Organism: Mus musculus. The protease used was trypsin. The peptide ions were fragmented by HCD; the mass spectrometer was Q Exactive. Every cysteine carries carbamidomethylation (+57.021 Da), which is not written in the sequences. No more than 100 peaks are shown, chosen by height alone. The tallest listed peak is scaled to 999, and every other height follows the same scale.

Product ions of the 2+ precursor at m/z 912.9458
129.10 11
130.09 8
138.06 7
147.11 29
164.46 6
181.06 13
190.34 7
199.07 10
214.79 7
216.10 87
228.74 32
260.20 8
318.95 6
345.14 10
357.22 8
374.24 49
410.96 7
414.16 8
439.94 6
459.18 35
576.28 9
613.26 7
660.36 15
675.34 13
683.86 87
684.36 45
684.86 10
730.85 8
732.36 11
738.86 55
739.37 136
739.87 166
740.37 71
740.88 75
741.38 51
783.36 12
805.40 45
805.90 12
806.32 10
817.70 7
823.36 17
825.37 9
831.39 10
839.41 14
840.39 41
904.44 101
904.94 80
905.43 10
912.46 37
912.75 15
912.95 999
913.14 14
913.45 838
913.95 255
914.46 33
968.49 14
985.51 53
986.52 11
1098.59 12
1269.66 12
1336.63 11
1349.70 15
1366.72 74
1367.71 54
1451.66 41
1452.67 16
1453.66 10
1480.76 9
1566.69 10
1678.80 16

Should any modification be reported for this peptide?
No, none.

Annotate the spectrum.
y1-H2O 129.10; y1-NH3 130.09; y1 147.11; b2-NH3 199.07; b2 216.10; y2 260.20; b3 345.14; y3-NH3 357.22; y3 374.24; b4 459.18; b6 613.26; y12-NH3²⁺ 675.34; y12²⁺ 683.86; y12²⁺+i 684.36; y12²⁺+2i 684.86; y6 732.36; b14²⁺ 783.36; y14²⁺ 805.40; y14²⁺+i 805.90; b8-NH3 823.36; b15-NH3²⁺ 831.39; b8 840.39; p-NH3²⁺ 904.44; p-NH3²⁺+i 904.94; p-NH3²⁺+2i 905.43; p²⁺ 912.95; p²⁺+i 913.45; p²⁺+2i 913.95; p²⁺+3i 914.46; y8-NH3 968.49; y8 985.51; y8+i 986.52; y9 1098.59; y11 1269.66; b12 1336.63; y12-NH3 1349.70; y12 1366.72; b13 1451.66; b13+i 1452.67; y13 1480.76; b15 1678.80

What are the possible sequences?
SQENPGNLPRNEDNLK
Posterior probability: 99%

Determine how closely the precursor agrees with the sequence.
That is an error of +0.5 ppm, since the calculated m/z is 912.9454.